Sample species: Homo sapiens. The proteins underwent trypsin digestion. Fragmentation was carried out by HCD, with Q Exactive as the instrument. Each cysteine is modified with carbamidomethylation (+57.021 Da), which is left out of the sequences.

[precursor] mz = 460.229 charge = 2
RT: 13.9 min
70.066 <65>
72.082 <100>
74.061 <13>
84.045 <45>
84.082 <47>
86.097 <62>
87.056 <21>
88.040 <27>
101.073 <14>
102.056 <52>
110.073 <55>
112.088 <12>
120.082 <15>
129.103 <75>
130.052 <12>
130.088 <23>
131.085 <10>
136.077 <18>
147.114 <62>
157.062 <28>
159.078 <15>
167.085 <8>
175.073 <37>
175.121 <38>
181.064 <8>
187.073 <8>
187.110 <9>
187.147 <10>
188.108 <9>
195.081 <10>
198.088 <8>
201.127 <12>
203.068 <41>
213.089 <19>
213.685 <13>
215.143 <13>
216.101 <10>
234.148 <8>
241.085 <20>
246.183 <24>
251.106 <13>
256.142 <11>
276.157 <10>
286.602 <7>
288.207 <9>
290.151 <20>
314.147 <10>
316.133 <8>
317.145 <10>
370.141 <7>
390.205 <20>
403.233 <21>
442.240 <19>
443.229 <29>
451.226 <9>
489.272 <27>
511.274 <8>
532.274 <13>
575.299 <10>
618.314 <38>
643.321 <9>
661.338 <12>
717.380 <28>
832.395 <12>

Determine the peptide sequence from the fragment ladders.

The neutral mass of the precursor (m/z 460.229, 2+) is 918.443 Da.

We read the y series from the C-terminus, starting from water plus a proton (19.018):
y1 147.114: +128.096 = K
y2 276.157: +129.043 = E
y3 390.205: +114.048 = N
y4 489.272: +99.067 = V
y5 618.314: +129.042 = E
y6 717.380: +99.066 = V
y7 832.395: +115.015 = D
Delta (MH+ - last y): 87.06 = S

matched_peptide = SDVEVNEK; calculated_mass = 918.429 Da.

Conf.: almost certain, 99%
Matched peaks: imm(V) (72.082); imm(E-H2O) (84.045); imm(K-NH3) (84.082); imm(N) (87.056); imm(D) (88.040); imm(E) (102.056); y1-H2O (129.103); y1-NH3 (130.088); y1 (147.114); a2 (175.073); b2 (203.068); y2 (276.157); y3 (390.205); prec-H2O^2 (451.226); y4 (489.272); y5 (618.314); y6 (717.380); y7 (832.395)